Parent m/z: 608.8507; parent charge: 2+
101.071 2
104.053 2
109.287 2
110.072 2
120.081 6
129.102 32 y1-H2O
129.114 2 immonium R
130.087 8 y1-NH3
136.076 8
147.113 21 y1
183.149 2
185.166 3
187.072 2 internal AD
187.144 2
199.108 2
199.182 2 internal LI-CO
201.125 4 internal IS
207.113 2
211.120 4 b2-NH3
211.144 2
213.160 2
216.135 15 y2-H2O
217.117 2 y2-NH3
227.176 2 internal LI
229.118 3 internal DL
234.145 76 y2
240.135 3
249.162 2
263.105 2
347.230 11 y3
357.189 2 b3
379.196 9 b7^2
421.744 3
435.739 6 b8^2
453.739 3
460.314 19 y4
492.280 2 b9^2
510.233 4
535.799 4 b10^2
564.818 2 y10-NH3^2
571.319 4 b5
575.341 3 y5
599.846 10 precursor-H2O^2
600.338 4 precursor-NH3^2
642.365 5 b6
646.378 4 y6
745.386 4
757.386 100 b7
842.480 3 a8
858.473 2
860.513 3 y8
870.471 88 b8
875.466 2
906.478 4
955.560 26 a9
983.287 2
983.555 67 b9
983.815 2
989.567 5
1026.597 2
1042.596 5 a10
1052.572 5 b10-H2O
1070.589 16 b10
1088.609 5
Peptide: ARETLADLISK [99%]
PTMs: none
Precursor mass error: +3.7 ppm
Intensity explained: 88%
Bond coverage: 7 of 10
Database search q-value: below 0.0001
Source protein: Diaminopimelate decarboxylase (lysA, Q6LXZ3)
Position in protein: 418-428
Taxon: Methanococcus maripaludis
Neutral mass: 1215.687 Da

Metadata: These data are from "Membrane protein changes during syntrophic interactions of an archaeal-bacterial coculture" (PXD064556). Species listed for the study: Nitratidesulfovibrio vulgaris str. Hildenborough and Methanococcus maripaludis S2. Sample conditions: treatment: monoculture; material: whole cells; medium: CCMA medium, anaerobic, 37 °C; time: stationary phase. The digestion used trypsin. Acquisition details: instrument Orbitrap Exploris 480, fragmentation HCD.